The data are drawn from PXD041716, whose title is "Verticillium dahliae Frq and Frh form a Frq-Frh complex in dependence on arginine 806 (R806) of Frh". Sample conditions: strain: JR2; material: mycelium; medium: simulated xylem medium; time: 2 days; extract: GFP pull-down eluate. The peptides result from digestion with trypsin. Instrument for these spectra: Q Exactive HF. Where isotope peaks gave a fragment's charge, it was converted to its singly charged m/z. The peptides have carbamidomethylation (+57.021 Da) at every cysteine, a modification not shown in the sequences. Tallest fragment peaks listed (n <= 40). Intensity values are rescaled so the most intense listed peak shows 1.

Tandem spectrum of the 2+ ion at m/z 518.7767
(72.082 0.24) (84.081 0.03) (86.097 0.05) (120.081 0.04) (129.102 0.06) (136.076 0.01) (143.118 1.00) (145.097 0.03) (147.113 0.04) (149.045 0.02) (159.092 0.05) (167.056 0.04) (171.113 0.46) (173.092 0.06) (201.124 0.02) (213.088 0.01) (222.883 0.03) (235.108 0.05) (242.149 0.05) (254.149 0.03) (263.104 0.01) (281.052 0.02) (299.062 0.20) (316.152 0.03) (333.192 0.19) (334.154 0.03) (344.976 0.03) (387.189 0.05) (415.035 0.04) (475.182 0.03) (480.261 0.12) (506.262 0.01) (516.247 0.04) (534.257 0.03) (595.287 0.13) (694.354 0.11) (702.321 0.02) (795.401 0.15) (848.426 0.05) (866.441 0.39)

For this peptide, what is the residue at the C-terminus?
Residue: lysine (K).

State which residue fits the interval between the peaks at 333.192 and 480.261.
The gap amounts to 147.069; the matching residue is phenylalanine (F) at residue mass 147.068.

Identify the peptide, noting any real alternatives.
1. AVATVDFWK | 99%

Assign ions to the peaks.
a2+ 143.12
b2+ 171.11
y7+ 866.44
imm(V) 72.08
y2+ 333.19
y6+ 795.40
y4+ 595.29
y3+ 480.26
y5+ 694.35
y1-H2O+ 129.10
internal AT 173.09
internal DF-CO 235.11
y7-H2O+ 848.43
b3+ 242.15
imm(W) 159.09
internal ATVD 387.19
y1+ 147.11
imm(F) 120.08
internal TVD 316.15
internal AT-CO 145.10
imm(K-NH3) 84.08
internal FW 334.15
internal TV 201.12
internal DF 263.10

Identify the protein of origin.
Transketolase (BJF96_g2608, A0A2J8FS45), residues 660 to 668.